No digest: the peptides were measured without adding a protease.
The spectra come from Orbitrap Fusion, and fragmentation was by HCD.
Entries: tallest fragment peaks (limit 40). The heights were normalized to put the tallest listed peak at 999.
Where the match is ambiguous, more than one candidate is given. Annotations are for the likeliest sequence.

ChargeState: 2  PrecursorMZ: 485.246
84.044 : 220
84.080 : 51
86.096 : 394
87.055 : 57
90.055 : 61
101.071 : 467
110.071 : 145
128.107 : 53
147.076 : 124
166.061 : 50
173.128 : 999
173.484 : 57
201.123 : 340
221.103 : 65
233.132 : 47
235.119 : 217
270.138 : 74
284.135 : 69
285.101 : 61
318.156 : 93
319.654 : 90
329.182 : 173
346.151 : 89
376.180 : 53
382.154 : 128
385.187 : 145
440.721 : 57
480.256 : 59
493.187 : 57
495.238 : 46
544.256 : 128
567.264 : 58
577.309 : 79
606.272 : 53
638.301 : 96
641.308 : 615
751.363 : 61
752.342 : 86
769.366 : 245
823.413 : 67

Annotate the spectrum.
imm Q-NH3 at 84.04; imm L/I at 86.10; y1 at 90.06; imm Q at 101.07; imm H at 110.07; y2 at 147.08; a2 at 173.13; b2 at 201.12; int. PH at 235.12; int. HM(+15.99) at 285.10; b3 at 329.18; int. PHM(+15.99) at 382.15; y7(2+) at 385.19; b8(2+) at 440.72; y5-CH4SO at 480.26; int. PHM(+15.99)I at 495.24; y5 at 544.26; y6-CH4SO at 577.31; y6 at 641.31; y7-NH3 at 752.34; y7 at 769.37; b7 at 823.41

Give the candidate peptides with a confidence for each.
SLQPHM(+15.99)IGA
Certainty: confident

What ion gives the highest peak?
The m/z 173.128 peak is a2, meaning the first 2 residues (SL), charge 1+, minus CO.